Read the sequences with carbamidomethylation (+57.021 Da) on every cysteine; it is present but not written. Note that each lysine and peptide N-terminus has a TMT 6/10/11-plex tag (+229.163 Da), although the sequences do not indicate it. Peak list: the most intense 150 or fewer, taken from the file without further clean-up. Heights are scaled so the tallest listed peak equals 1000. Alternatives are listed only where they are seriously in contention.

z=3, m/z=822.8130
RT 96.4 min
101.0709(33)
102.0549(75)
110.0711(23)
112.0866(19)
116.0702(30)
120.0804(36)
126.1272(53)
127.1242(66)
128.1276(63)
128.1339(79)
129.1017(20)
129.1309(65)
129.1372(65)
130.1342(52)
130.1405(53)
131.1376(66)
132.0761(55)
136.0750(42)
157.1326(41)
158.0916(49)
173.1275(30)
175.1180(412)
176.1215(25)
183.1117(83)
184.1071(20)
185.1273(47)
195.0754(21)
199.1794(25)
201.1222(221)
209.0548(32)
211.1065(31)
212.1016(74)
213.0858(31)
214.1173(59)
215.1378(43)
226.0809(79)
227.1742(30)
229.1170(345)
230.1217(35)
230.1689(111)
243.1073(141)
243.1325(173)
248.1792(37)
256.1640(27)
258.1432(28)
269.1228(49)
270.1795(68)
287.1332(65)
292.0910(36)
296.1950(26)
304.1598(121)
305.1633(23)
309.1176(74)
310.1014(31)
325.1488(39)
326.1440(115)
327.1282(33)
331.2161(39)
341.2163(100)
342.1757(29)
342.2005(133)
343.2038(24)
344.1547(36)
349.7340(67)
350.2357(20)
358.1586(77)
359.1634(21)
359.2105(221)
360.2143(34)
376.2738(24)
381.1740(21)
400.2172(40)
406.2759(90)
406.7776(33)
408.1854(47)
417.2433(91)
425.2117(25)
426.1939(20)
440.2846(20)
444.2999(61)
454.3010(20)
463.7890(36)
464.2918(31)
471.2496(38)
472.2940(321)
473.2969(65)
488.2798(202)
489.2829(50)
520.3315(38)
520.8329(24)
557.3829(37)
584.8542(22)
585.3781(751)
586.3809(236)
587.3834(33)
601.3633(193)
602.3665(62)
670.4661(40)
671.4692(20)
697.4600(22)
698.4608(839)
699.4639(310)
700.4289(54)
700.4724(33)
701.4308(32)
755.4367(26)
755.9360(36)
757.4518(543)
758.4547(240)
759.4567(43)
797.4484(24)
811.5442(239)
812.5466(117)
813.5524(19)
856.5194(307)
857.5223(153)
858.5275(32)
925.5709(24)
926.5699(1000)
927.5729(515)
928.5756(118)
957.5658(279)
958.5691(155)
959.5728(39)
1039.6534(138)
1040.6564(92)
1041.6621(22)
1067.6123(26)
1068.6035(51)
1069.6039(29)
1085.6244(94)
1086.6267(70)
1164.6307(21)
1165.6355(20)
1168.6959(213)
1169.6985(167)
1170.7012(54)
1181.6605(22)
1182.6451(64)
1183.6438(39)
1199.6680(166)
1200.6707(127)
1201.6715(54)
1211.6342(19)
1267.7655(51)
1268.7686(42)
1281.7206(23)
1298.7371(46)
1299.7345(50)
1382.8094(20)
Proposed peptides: {"EILILDLEVNQTVGVIAIER": "99%"}
Modifications: only the fixed ones; Theoretical neutral mass: 2465.4308 Da; Error: -5.5 ppm; Backbone bonds with an ion: 19 of 19; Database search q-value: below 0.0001; Protein: WD repeat-containing protein 11 (Wdr11, Q8K1X1); Protein positions: 267-286; Organism: Mus musculus; Precursor neutral mass: 2465.417 Da; Residues the ladder does not order: none
Peak labels: 926.5699 is b6, 698.4608 is b4, 585.3781 is b3, 757.4518 is y7, 927.5729 is b6 M+1, 175.1180 is y1, 229.1170 is int. LD, 472.2940 is b2, 699.4639 is b4 M+1, 856.5194 is y8, 957.5658 is y9, 758.4547 is y7 M+1, 811.5442 is b5, 586.3809 is b3 M+1, 359.2105 is b1, 201.1222 is int. TV, 1168.6959 is b8, 488.2798 is y4, 601.3633 is y5, 243.1325 is int. LE, 1169.6985 is b8 M+1, 1199.6680 is y11, 958.5691 is y9 M+1, 857.5223 is y8 M+1, 243.1073 is int. NQ, 1039.6534 is b7, 342.2005 is int. ILD, 1200.6707 is y11 M+1, 304.1598 is y2, 928.5756 is b6 M+2, 812.5466 is b5 M+1, 326.1440 is int. NQT-H2O, 230.1689 is cleaved tag, 341.2163 is int. GVIA, 1085.6244 is y10, 1040.6564 is b7 M+1, 417.2433 is y3, 183.1117 is int. TV-H2O, 128.1339 is reporter, 358.1586 is int. DLE, 102.0549 is immonium E, 1086.6267 is y10 M+1, 270.1795 is int. GVI, 131.1376 is reporter, 127.1242 is reporter, 129.1372 is reporter, 287.1332 is y2-NH3, 473.2969 is b2 M+1, 129.1309 is reporter, 1182.6451 is y11-NH3, 128.1276 is reporter, 602.3665 is y5 M+1, 444.2999 is a2, 214.1173 is int. VN, 1201.6715 is y11 M+2, 700.4289 is y6, 1170.7012 is b8 M+2, 126.1272 is reporter, 130.1405 is reporter, 130.1342 is reporter, 1267.7655 is b9, 1068.6035 is y10-NH3, 489.2829 is y4 M+1, 1299.7345 is y12 M+1, 158.0916 is y1-NH3, 185.1273 is int. IA, 1298.7371 is y12, 759.4567 is y7 M+2, 215.1378 is int. LE-CO, 1268.7686 is b9 M+1, 157.1326 is int. IA-CO, 400.2172 is y3-NH3, 670.4661 is a4, 331.2161 is a1, 1183.6438 is y11-NH3 M+1, 959.5728 is y9 M+2, 471.2496 is y4-NH3, 557.3829 is a3, 344.1547 is int. NQT, 230.1217 is int. LD M+1, 360.2143 is b1 M+1, 700.4724 is b4 M+2, 101.0709 is immonium Q, 587.3834 is b3 M+2, 701.4308 is y6 M+1, 858.5275 is y8 M+2, 227.1742 is int. IL, 173.1275 is int. TV-CO, 1069.6039 is y10-NH3 M+1, 342.1757 is int. VNQ, 258.1432 is int. TVG, 256.1640 is int. VGV, 1067.6123 is y10-H2O, 176.1215 is y1 M+1, 199.1794 is int. IL-CO, 343.2038 is int. ILD M+1, 305.1633 is y2 M+1, 1041.6621 is b7 M+2, 1181.6605 is y11-H2O, 359.1634 is int. DLE M+1, 671.4692 is a4 M+1, 112.0866 is immonium R-NH3, 813.5524 is b5 M+2

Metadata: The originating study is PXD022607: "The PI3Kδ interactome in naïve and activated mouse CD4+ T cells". Source species: Mus musculus. The sample: material: CD4+ T cell blasts; extract: streptavidin affinity purification; mixed: p110δ-AviTag vs control pull-down, unstimulated vs TCR-stimulated. The peptides come from proteins digested with trypsin. Acquisition: HCD on Q Exactive Plus.